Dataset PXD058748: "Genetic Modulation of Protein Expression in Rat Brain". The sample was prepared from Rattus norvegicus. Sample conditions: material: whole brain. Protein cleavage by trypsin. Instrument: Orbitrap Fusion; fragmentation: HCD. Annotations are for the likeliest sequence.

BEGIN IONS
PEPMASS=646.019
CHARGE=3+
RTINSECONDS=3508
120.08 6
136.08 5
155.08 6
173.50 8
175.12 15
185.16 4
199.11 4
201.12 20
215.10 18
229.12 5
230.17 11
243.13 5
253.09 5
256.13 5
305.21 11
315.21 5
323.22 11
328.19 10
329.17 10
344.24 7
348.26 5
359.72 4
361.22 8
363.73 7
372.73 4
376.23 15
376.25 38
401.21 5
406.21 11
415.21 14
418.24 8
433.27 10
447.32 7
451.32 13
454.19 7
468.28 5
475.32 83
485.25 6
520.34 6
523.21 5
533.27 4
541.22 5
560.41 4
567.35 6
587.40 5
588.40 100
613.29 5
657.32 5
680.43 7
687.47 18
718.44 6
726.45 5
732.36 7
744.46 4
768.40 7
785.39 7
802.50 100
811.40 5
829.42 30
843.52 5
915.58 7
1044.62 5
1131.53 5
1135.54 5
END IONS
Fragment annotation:
175.12 y1 +R
376.25 b1 +[TMTpro]-A
475.32 b2 +V
588.40 b3 +L
687.47 b4 +V
802.50 b5 +D
915.58 b6 +L
1044.62 b7 +E
348.26 a1
447.32 a2
560.41 a3
155.08 internal PG
201.12 internal SI
215.10 internal VD
229.12 internal DL
243.13 internal LE
256.13 internal PGT
328.19 internal LVD
305.21 intact tag
Leading candidate: [TMTpro]-AVLVDLEPGTM[Oxidation]DSIR (prob. 0.99)
PTMs: a TMTpro tag on the N-terminus and oxidation on M11; Elemental formula: C77[13C]7H143N19[15N]2O28S; Calculated monoisotopic mass: 1935.0308 Da; Organism: Rattus norvegicus